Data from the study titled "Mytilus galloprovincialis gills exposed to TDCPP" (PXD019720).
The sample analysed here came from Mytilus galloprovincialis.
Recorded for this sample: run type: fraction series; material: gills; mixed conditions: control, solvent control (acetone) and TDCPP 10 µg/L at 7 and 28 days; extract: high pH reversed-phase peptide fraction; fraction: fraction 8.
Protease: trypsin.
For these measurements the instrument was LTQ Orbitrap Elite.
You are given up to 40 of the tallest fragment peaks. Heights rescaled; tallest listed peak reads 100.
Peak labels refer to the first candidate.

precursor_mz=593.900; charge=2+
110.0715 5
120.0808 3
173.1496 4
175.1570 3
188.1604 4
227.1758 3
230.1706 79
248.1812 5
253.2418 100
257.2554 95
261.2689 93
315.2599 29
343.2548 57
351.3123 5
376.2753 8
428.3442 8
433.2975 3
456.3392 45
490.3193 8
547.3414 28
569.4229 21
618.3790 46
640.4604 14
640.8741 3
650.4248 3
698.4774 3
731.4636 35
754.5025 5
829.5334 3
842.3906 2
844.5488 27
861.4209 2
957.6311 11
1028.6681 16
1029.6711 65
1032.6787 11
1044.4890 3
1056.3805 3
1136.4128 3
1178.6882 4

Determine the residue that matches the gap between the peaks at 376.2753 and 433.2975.
The gap amounts to 57.0222; the matching residue is glycine (G) at residue mass 57.0215.

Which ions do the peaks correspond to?
y1 376.2753; y2 433.2975; y3 490.3193; y4 547.3414; y5 618.3790; y6 731.4636; y7 844.5488; b1 343.2548; b2 456.3392; b3 569.4229; b4 640.4604; b6 754.5025; a1 315.2599; a2 428.3442; cleaved tag 230.1706

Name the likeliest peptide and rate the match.
[TMT6plex]-LIIAGGGK[TMT6plex] (confident, 99%)